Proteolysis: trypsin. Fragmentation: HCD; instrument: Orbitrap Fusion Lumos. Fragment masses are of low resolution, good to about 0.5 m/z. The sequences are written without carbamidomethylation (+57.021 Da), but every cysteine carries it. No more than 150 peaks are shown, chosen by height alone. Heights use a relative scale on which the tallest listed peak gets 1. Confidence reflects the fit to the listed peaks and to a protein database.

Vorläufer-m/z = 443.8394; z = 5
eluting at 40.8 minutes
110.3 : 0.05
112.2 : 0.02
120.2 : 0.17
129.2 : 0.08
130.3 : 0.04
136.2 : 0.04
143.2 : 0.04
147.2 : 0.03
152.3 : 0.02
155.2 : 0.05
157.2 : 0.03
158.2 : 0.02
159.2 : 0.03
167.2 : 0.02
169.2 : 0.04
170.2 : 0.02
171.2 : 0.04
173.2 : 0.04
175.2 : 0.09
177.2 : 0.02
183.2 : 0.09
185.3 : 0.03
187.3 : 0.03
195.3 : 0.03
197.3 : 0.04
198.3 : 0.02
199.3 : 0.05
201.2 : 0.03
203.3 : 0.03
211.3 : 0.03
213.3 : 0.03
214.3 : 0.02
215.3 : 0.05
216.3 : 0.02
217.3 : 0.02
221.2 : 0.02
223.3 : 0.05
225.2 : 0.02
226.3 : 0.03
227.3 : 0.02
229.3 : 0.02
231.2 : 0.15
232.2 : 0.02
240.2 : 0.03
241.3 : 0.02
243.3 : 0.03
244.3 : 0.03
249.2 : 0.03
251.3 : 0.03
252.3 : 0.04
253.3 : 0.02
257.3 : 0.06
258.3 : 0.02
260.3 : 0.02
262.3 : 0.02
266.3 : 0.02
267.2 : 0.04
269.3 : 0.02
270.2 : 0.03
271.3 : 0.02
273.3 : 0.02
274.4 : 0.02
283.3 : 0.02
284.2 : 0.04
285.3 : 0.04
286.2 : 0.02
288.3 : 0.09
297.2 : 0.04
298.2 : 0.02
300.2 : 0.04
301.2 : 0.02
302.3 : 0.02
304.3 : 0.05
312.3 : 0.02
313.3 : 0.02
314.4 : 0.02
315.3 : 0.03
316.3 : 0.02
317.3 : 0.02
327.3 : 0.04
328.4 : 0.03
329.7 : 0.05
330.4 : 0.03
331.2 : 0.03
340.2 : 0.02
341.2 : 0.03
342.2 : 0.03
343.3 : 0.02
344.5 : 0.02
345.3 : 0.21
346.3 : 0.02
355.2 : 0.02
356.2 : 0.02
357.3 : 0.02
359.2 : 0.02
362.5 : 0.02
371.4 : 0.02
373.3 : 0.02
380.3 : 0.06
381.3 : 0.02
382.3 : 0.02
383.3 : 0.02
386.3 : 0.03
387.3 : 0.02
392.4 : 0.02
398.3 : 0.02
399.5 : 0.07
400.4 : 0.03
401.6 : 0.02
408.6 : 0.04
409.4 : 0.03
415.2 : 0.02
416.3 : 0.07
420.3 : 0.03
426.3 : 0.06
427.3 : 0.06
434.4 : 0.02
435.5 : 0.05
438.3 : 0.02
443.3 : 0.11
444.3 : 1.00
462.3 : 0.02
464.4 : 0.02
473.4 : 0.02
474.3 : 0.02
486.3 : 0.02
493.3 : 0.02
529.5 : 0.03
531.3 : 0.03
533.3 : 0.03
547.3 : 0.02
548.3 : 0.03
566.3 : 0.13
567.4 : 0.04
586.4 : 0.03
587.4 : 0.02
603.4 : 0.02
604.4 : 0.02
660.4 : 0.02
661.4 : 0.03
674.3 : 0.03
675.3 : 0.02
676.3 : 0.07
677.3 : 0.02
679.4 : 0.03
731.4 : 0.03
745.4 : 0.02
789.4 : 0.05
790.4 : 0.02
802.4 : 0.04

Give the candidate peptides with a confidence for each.
AGTRFPDGLELIEHIPQGHK
Probability: 99%
Close rivals: nothing close

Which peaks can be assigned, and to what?
| m/z | ion |
|---|---|
| 147.2 | y1 |
| 284.2 | y2 |
| 341.2 | y3 |
| 566.3 | y5 |
| 679.4 | y6 |
| 340.2 | y6^2 |
| 386.3 | b4 |
| 533.3 | b5 |
| 745.4 | b7 |
| 802.4 | b8 |
| 129.2 | b2 or y1-H2O |
| 120.2 | imm(F) |
| 567.4 | y5+i |